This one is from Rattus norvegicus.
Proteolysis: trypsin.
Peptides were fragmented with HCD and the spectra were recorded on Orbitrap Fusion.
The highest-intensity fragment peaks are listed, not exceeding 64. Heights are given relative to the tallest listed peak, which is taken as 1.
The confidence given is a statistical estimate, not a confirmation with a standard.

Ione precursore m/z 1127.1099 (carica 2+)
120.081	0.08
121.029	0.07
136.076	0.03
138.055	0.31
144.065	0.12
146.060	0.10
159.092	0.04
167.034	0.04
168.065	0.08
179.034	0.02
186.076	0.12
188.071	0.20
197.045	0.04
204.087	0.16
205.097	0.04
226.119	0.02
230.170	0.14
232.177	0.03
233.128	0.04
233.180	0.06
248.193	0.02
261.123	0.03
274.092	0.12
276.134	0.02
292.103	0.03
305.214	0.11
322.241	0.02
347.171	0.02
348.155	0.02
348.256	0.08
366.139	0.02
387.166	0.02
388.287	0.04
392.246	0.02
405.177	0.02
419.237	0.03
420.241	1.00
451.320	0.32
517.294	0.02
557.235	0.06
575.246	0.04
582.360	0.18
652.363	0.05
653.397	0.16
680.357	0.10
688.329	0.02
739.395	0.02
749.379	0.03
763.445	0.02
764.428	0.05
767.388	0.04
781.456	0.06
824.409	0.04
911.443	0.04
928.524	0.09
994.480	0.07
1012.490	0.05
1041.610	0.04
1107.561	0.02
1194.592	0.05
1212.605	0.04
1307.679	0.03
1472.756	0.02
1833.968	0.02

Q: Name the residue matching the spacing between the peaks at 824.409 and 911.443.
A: The interval measures 87.034 and matches serine (S), residue mass 87.032.

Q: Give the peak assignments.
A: {"Imm-F": 120.081, "Imm-Y": 136.076, "int PY-CO": 233.128, "int PY": 261.123, "int FQ": 276.134, "intact tag": 305.214, "int FQA": 347.171, "int PYS": 348.155, "a1": 392.246, "int PYSG": 405.177, "b1": 420.241, "y1": 451.320, "b2": 517.294, "y2": 582.360, "a3": 652.363, "y3": 653.397, "b3": 680.357, "a4": 739.395, "b4-H2O": 749.379, "y4-H2O": 763.445, "y4-NH3": 764.428, "b4": 767.388, "y4": 781.456, "b5": 824.409, "b6": 911.443, "y5": 928.524, "b7-H2O": 994.480, "b7": 1012.490, "y6": 1041.610, "b8-H2O": 1107.561, "b9-H2O": 1194.592, "b9": 1212.605, "b10-H2O": 1307.679, "b11": 1472.756, "y14": 1833.968}

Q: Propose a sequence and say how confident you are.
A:
- (tmtpro)-DPYSGSTISLFQAMK(tmtpro) (0.99)